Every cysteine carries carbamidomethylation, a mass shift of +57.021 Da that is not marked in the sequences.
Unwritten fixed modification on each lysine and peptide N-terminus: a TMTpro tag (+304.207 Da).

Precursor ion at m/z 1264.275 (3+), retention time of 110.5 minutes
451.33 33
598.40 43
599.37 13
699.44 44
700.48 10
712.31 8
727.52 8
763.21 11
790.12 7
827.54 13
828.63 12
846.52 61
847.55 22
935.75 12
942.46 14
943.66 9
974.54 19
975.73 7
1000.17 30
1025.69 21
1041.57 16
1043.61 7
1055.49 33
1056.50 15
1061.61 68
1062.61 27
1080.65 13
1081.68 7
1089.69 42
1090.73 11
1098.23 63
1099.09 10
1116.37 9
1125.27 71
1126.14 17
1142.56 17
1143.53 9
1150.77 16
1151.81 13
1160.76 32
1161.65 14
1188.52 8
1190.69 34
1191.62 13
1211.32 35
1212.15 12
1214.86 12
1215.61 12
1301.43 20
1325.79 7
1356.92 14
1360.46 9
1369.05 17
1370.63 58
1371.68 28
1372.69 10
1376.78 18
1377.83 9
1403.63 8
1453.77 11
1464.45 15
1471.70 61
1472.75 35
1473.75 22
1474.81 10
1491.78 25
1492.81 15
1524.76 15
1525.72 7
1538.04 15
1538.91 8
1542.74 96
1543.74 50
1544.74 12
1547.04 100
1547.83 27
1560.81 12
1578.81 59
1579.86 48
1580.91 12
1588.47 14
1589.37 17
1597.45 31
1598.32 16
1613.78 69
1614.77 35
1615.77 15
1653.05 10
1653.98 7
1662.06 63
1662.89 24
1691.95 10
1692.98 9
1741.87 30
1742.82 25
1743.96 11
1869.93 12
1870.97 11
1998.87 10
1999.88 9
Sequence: DEYDDLSDLTAAQQETLSDWESQFTFK
P(correct): 99%
Other possibilities: none close
Modifications: only the fixed ones; Chemical formula: C155[13C]14H250N34[15N]4O60; Calculated monoisotopic mass: 3789.8031 Da; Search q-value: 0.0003; Protein: Membrane-associated progesterone receptor component 1 (PGRMC1, O00264); Location: 137-163; Organism: Homo sapiens; Order taken from the database: D1-Y3, D8-L9
Interpreted peaks: b24(2+) (1547.04), b11 (1542.74), y16(2+) (1125.27), b12 (1613.78), y6 (1061.61), b26-18(2+) (1662.06), b17-18(2+) (1098.23), y4 (846.52), b10 (1471.70), y10 (1578.81), b9 (1370.63), b11 iso1 (1543.74), y10 iso1 (1579.86), y3 (699.44), y2 (598.40), y15(2+) (1089.69), y18(2+) (1211.32), b12 iso1 (1614.77), b10 iso1 (1472.75), y7 (1190.69), y1 (451.33), b6 (1055.49), y17(2+) (1160.76), b25(2+) (1597.45), b15(2+) (1000.17), b13 (1741.87), b9 iso1 (1371.68), y6 iso1 (1062.61), y9 (1491.78), b13 iso1 (1742.82), y4 iso1 (847.55), y14(2+) (1025.69), b20(2+) (1301.43), y5 (974.54), y8 (1376.78), b7 (1142.56), y21(2+) (1369.05), b18(2+) (1150.77), b16-18(2+) (1041.57), y9 iso1 (1492.81), b11-18 (1524.76), b6 iso1 (1056.50), b5 (942.46), b25-18(2+) (1588.47), y15-18(2+) (1080.65), y7 iso1 (1191.62), y2 iso1 (599.37), b14 (1869.93), b14(2+) (935.75), y10-18 (1560.81), b14 iso1 (1870.97), b10-18 (1453.77), y11 (1691.95), b15 (1998.87), y3 iso1 (700.48), y11 iso1 (1692.98), b7 iso1 (1143.53), y8 iso1 (1377.83), b15 iso1 (1999.88), b3 (712.31), y10(2+) (790.12), y5 iso1 (975.73), y6-18 (1043.61), b11-18 iso1 (1525.72)

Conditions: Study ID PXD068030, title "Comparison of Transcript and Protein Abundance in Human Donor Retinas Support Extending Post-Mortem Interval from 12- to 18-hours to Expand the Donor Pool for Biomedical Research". The biological source of the sample is Homo sapiens. Sample details: material: retina (macular punch inferior to fovea); mixed in multiplex: post-mortem interval 12 h and 18 h, 7 donors; fraction: high pH fraction 23% acetonitrile. Enzyme: trypsin. Acquisition details: instrument Orbitrap Eclipse, fragmentation CID. Fragment tolerance: 0.5 m/z.